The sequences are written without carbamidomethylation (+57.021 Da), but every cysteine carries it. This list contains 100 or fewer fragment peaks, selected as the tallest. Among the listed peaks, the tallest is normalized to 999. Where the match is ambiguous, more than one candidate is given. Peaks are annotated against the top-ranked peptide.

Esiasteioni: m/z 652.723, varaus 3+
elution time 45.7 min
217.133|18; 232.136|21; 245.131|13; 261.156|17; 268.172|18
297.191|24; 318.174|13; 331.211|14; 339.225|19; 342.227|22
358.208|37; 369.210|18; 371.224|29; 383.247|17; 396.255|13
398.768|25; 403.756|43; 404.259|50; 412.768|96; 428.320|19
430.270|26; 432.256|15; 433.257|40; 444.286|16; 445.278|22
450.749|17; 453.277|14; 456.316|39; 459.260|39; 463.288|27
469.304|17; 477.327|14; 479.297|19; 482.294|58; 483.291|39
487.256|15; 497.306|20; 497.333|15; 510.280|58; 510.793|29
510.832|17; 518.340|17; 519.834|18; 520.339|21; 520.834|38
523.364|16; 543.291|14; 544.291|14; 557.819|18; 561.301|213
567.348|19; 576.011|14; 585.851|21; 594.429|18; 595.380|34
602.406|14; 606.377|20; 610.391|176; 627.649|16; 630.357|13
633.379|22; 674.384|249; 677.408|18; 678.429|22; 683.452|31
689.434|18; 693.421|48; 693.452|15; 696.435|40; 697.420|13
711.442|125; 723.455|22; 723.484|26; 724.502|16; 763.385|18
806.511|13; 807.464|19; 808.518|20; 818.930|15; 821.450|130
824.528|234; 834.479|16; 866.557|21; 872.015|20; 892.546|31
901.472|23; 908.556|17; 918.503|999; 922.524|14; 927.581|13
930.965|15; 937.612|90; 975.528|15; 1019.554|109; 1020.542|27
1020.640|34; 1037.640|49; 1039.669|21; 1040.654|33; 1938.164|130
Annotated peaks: 331.211 = y3 +VGR | 432.256 = y4 +T | 561.301 = y5 +E | 674.384 = y6 +L | 821.450 = y7 +F | 918.503 = y8 +P | 1019.554 = y9 +T | 510.280 = y9++ | 807.464 = y15++ | 497.306 = b5 | 610.391 = b6 +I | 711.442 = b7 +T | 824.528 = b8 +I | 412.768 = b8++ | 937.612 = b9 +L | 469.304 = b9++ | 519.834 = b10++ +T | 543.291 = y5-H2O | 901.472 = y8-NH3 | 450.749 = y8-H2O++ | 557.819 = y10-H2O++ | 479.297 = b5-H2O | 297.191 = b6-NH3++ | 693.421 = b7-H2O | 806.511 = b8-H2O | 403.756 = b8-H2O++ | 404.259 = b8-NH3++ | 1020.640 = b10-H2O | 510.832 = b10-H2O++ | 633.379 = b12-NH3++ | 689.434 = b13-H2O++ | 459.260 = internal-LTPF | 487.256 = internal-PFLE | 595.380 = internal-PGITIL | 520.339 = b10++ isotope
Sequence: TLKPGITILTPFLETVGR (99%)
Modifications: none; Chemical formula: C91H154N22O25; Calculated mass: 1955.1455 Da; Matched intensity: 67%; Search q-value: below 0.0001; Protein match: Protein QmcA (CCNA_03485, A0A0H3CDE5); Position in protein: 41-58; Protein's organism: Caulobacter vibrioides; Order not shown by the fragments: T1-K3, P4-G5, V16-R18

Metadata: The sample comes from Caulobacter vibrioides NA1000. Experimental condition: strain: NA1000; material: whole cells. Proteins were digested with trypsin. The experiment used timsTOF Pro as its mass spectrometer.